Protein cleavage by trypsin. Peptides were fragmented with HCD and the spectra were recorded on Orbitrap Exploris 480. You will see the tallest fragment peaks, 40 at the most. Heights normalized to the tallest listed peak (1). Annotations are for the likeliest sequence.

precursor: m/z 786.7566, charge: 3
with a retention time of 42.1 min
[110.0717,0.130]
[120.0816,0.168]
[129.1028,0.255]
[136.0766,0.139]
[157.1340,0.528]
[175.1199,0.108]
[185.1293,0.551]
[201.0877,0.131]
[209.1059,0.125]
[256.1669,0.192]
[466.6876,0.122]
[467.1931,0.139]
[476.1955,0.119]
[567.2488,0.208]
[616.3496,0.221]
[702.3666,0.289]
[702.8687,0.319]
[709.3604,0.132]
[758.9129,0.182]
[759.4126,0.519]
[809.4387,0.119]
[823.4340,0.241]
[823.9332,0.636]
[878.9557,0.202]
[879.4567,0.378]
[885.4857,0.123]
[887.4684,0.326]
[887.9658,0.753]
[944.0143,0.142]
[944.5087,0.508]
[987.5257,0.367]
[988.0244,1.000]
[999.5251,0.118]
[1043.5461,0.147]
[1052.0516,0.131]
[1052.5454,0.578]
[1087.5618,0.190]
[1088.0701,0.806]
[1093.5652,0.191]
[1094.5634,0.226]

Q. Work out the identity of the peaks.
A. y1 = 175.1199 | y10++ = 616.3496 | y12++ = 702.3666 | y13++ = 758.9129 | y14++ = 823.4340 | y15++ = 887.4684 | y16++ = 944.0143 | y17++ = 987.5257 | y18++ = 1052.0516 | y19++ = 1087.5618 | b2 = 185.1293 | b3 = 256.1669 | y15-NH3++ = 878.9557 | y18-NH3++ = 1043.5461 | a2 = 157.1340 | Imm-Y = 136.0766 | y12++ 13C = 702.8687 | y15-NH3++ 13C = 879.4567

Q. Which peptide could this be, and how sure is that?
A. {"ALAESLQELGDLYIVAPDRER": "90%"}

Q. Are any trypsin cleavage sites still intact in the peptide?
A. After R19; 1 in total.

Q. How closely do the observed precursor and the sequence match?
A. The mass error is +10.7 ppm, as the calculated m/z is 786.7482.

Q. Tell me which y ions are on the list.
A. y1, y10, y12, y13, y14, y15, y16, y17, y18 and y19.